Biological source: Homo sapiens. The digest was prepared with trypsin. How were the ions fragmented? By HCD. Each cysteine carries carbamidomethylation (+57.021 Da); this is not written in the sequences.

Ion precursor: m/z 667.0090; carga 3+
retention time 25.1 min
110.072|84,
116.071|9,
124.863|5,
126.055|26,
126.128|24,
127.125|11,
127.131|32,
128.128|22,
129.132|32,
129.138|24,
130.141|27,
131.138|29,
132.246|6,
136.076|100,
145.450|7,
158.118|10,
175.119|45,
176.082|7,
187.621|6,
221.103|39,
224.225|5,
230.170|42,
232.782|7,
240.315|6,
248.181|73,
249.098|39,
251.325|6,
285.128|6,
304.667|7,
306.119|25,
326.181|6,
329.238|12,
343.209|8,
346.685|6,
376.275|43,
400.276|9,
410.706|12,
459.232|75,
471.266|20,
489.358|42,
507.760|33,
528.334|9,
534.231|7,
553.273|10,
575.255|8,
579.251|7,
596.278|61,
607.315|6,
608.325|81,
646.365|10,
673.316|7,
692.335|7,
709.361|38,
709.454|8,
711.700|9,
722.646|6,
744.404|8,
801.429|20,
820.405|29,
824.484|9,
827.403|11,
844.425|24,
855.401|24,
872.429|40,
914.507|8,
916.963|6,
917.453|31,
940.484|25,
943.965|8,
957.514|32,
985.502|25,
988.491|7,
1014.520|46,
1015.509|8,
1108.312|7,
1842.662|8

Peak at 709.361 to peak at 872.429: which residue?
The step is 163.068; tyrosine (Y) has residue mass 163.063 and matches it.

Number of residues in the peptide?
18 residues long.

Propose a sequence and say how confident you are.
#1 (carb)-RPPSDLYLPPPDHGAPAR, 99%

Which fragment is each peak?
m/z 175.12: y1 +R
m/z 343.21: y3 +PA
m/z 471.27: y5 +GA
m/z 608.33: y6 +H
m/z 304.67: y6(2+)
m/z 820.41: y8 +PD
m/z 410.71: y8(2+)
m/z 917.45: y9 +P
m/z 459.23: y9(2+)
m/z 1014.52: y10 +P
m/z 507.76: y10(2+)
m/z 596.28: b5
m/z 709.36: b6 +L
m/z 872.43: b7 +Y
m/z 985.50: b8 +L
m/z 326.18: y3-NH3
m/z 579.25: b5-NH3
m/z 692.34: b6-NH3
m/z 855.40: b7-NH3
m/z 844.43: a7
m/z 957.51: a8
m/z 575.26: internal-PPDHGA
m/z 673.32: internal-PPSDLY
m/z 110.07: imm H
m/z 136.08: imm Y

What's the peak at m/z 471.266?
You are looking at y5 at m/z 471.266, which corresponds to the last 5 residues (GAPAR), charge 1+.

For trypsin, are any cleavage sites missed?
The peptide contains none.

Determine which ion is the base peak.
What appears at m/z 136.076 is imm Y, namely the immonium ion of tyrosine.